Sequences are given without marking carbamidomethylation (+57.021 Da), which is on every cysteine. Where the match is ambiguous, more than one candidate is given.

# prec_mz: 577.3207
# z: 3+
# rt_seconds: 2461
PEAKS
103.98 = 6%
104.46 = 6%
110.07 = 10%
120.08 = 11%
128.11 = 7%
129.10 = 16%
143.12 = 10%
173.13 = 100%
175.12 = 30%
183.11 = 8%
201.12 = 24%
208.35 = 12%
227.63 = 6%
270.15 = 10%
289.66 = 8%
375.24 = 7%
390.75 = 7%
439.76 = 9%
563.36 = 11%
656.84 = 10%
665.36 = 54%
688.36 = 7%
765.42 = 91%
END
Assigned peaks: y1 at 175.12, y3 at 375.24, y11++ at 665.36, y13++ at 765.42, b2 at 201.12, y11-NH3++ at 656.84, b2-H2O at 183.11, b3-H2O at 270.15, a2 at 173.13
Top candidate: SLSLPERDKISESLR (prob. 90%)
Modified residues: none; Theoretical neutral mass: 1728.9370 Da; Explained intensity: 73%; Bond coverage: 4 of 14; Taxon: Homo sapiens; Observed mass: 1728.940 Da; Order not shown by the fragments: S1-L2, S3-L4, P5-E12, S13-L14

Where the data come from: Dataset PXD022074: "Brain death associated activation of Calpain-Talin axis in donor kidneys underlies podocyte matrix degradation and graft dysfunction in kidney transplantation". Origin (species): Homo sapiens. Sample details: run type: fraction series; material: kidney cortex biopsy, pooled; fraction: gel slice 03. The peptides result from digestion with trypsin. Source instrument: Q Exactive HF.